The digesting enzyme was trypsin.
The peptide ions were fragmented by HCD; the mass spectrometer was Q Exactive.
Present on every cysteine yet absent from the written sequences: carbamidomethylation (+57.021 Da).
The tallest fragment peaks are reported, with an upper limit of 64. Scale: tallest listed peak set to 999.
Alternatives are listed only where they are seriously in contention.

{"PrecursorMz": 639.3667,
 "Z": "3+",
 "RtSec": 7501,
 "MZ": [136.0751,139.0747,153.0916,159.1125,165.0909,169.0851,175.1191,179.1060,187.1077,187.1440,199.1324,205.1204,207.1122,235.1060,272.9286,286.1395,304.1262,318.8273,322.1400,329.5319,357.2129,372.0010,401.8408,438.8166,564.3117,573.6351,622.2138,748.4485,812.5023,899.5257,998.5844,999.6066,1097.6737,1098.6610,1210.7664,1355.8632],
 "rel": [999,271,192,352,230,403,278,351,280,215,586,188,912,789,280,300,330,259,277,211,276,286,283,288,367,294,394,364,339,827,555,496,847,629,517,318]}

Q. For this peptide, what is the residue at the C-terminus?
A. Arginine, i.e. R.

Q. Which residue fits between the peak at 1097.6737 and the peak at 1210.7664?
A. Observed difference: 113.0927. Matching residue: leucine or isoleucine (L/I). Residue mass: 113.0841.

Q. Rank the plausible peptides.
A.
#1 YASVGDIIVVSVKEAIPR, probability 99%

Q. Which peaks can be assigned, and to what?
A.
immonium Y: 136.0751
a2: 207.1122
y10: 1097.6737
y8: 899.5257
b2: 235.1060
y9: 998.5844
y11: 1210.7664
y14^2: 748.4485
internal-SV-28: 159.1125
y7: 812.5023
b3-18: 304.1262
internal-GDI: 286.1395
internal-SV: 187.1077
y1: 175.1191
b3: 322.1400
y6^2: 357.2129

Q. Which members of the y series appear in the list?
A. y1, y6, y7, y8, y9, y10, y11 and y14.